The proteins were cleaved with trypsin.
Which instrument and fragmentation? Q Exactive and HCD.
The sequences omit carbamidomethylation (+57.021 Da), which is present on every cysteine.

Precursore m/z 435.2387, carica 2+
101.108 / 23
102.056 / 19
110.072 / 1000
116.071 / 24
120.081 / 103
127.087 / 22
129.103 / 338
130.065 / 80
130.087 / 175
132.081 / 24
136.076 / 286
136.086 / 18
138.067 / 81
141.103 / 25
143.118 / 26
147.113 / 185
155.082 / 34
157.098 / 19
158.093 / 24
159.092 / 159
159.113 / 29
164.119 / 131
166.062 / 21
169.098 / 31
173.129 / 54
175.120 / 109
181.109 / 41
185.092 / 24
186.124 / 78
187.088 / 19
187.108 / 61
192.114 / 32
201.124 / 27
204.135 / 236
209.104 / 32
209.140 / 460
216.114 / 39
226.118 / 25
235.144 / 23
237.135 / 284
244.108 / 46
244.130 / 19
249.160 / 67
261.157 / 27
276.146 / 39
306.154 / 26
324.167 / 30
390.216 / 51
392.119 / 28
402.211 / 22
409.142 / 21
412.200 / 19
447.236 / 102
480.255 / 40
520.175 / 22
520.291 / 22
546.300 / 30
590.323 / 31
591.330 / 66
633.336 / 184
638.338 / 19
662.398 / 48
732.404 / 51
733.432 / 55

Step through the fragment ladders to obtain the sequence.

The neutral mass calculated from the precursor m/z 435.2387 and charge 2+ is 868.463 Da.

From a start of water plus a proton (19.018), the y ions read from the C-terminal end:
y1 147.113: +128.095 = K
y2 204.135: +57.022 = G
y3 390.216: +186.081 = W
y4 447.236: +57.020 = G
y5 546.300: +99.064 = V
y6 633.336: +87.036 = S
y7 732.404: +99.068 = V
Mass difference, last y ion to MH+: 137.07 = H

From a start of one proton (1.007), the b ions read from the N-terminal end:
b2 237.135: +236.128 = a gap that fits H + V (order open)
b3 324.167: +87.032 = S
b(n) 480.255: +156.088 = a gap that fits R, or G + V (order open)
Mass difference, last b ion to MH+ minus H2O: 371.20 = a gap, left open

We match the spectrum to HVSVGWGK, calculated mass 868.456 Da.

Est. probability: 90%
Explained peaks: 101.108 (imm(K)), 110.072 (imm(H)), 129.103 (y1-H2O+), 130.087 (y1-NH3+), 147.113 (y1+), 157.098 (internal VG), 159.092 (imm(W)), 186.124 (y2-H2O+), 187.108 (y2-NH3+), 204.135 (y2+), 209.140 (a2+), 216.114 (internal GW-CO), 226.118 (internal SVG-H2O), 237.135 (b2+), 244.108 (internal GW), 244.130 (internal SVG), 306.154 (b3-H2O+), 324.167 (b3+), 390.216 (y3+), 447.236 (y4+), 480.255 (b5+), 546.300 (y5+), 633.336 (y6+), 732.404 (y7+)